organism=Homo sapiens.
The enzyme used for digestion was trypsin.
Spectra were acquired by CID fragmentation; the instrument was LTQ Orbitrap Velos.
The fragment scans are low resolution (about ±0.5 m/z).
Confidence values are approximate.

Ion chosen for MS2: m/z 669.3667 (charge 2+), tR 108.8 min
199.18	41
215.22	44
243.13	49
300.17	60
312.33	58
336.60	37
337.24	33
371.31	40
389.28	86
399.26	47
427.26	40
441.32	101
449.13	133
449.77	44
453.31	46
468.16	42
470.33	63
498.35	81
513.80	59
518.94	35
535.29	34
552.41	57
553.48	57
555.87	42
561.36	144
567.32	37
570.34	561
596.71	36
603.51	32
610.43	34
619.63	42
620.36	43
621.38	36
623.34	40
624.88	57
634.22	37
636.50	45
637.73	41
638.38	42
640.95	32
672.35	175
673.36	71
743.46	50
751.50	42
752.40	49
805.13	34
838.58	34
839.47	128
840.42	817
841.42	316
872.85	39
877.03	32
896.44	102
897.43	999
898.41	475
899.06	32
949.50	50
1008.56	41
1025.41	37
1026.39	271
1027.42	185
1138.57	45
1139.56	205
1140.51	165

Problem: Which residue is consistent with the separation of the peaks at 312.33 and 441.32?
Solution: The observed gap, 128.99, agrees with the residue mass of glutamate (E), 129.04.

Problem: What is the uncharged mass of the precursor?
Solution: The calculation (m/z − 1.00728) × 2 returns 1336.719 Da.

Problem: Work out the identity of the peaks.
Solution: 389.28 = y3, 672.35 = y5, 743.46 = y6, 840.42 = y7, 897.43 = y8, 449.13 = y8++, 1026.39 = y9, 513.80 = y9++, 1139.56 = y10, 570.34 = y10++, 199.18 = b2, 312.33 = b3, 441.32 = b4, 498.35 = b5, 949.50 = b9, 1008.56 = y9-H2O, 561.36 = y10-H2O++, 470.33 = a5, 567.32 = a6, 638.38 = a7, 673.36 = y5 isotope, 841.42 = y7 isotope, 898.41 = y8 isotope, 1027.42 = y9 isotope, 1140.51 = y10 isotope

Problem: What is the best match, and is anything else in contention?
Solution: VVLEGPAPWGFR(+10.01)
Confidence: 0.99
Not ruled out: nothing close

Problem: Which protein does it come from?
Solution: PDZ and LIM domain protein 7 (PDLIM7, Q9NR12), residues 6 to 17.

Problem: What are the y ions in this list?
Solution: y3, y5, y6, y7, y8, y9 and y10.

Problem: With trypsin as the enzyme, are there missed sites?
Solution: No missed sites.